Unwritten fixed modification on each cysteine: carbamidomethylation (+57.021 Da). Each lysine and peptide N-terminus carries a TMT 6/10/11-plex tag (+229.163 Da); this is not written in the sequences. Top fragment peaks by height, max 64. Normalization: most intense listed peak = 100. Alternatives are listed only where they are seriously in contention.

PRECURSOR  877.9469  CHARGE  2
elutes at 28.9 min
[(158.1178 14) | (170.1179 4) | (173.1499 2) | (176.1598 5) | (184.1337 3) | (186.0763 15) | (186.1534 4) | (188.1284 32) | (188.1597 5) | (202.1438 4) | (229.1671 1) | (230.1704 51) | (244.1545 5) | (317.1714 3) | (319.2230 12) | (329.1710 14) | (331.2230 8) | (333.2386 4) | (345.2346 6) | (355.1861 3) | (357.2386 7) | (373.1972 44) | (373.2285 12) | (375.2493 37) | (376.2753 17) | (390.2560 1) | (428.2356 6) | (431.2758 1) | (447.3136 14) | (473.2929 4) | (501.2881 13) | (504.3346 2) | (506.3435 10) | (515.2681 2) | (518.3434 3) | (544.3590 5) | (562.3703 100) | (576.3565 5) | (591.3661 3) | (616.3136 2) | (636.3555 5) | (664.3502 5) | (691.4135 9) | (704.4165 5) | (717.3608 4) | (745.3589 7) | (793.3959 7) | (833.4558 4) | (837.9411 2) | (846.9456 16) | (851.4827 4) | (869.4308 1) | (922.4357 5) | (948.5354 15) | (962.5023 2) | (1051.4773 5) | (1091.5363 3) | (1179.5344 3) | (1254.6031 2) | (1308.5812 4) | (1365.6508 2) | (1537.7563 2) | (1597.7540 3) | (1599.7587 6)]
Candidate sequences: {"E(me)QYEEEQEAK": 0.90}
Modifications: methylation on E1
Monoisotopic mass: 1753.8776 Da
Error: +0.9 ppm
Share of listed intensity explained: 29%
Cleavages seen: 9 of 9
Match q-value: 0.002
Measured neutral mass: 1753.879 Da
Order not fixed by the main ion series: none
What each peak is: 230.17 cleaved tag | 345.23 a1 | 373.23 b1 | 376.28 y1 | 447.31 y2 | 473.29 a2 | 501.29 b2 | 576.36 y3 | 636.36 a3 | 664.35 b3 | 704.42 y4 | 793.40 b4 | 833.46 y5 | 869.43 p-NH3 2+ | 922.44 b5 | 962.50 y6 | 1051.48 b6 | 1091.54 y7 | 1179.53 b7 | 1254.60 y8 | 1308.58 b8 | 1365.65 y9-NH3

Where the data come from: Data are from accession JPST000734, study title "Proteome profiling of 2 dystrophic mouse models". Derived from Mus musculus. Sample details: strain: C57BL/6 background; material: tibialis anterior muscle; health: mixed: healthy and Duchenne muscular dystrophy models; time: 16 weeks of age; multiplexed genotypes: wild type, mdx, mdx52 (3 mice each); fraction: IEF fraction 36. Proteolysis was carried out with trypsin. Recorded with HCD fragmentation (instrument: Q Exactive).